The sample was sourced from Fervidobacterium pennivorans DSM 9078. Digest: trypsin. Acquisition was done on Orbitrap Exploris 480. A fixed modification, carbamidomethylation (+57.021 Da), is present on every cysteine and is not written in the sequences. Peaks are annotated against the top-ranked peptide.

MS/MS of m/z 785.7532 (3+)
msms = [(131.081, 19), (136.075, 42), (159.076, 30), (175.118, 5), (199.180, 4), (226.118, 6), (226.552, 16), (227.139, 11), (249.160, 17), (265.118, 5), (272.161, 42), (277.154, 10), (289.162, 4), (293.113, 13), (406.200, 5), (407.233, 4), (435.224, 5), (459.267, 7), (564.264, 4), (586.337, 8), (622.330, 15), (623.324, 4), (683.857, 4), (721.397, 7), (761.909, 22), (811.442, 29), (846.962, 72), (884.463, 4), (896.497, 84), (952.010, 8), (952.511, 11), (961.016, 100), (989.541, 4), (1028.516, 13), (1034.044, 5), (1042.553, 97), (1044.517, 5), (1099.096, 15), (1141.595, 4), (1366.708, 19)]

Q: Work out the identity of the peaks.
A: 175.118 y_1, 289.162 y_3, 459.267 y_5, 622.330 y_6, 721.397 y_7, 884.463 y_8, 1028.516 y_10, 1141.595 y_11, 1366.708 y_13, 683.857 y_13^2+, 761.909 y_14^2+, 811.442 y_15^2+, 846.962 y_16^2+, 896.497 y_17^2+, 961.016 y_18^2+, 1042.553 y_19^2+, 1099.096 y_20^2+, 159.076 b_2, 272.161 b_3, 435.224 b_4, 564.264 b_5, 989.541 b_9, 1034.044 b_19^2+, 952.010 y_18-18^2+, 952.511 y_18-17^2+, 131.081 a_2, 226.118 internal-PQ, 249.160 internal-LY-28, 265.118 internal-YE-28, 277.154 internal-LY, 293.113 internal-YE, 406.200 internal-LYE, 136.075 Y immonium

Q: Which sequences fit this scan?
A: SALYEVAVRPQIGSYVYGLGGR
Probability: 99%

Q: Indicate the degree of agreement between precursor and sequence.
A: Theoretical m/z 785.7534; mass error -0.2 ppm.

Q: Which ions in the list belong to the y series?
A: y1, y3, y5, y6, y7, y8, y10, y11, y13, y14, y15, y16, y17, y18, y19 and y20.

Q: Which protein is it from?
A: Pyruvate synthase subunit PorA (Ferpe_1201, H9UCP6), residues 337 to 358.

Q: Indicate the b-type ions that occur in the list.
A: b2, b3, b4, b5, b9 and b19.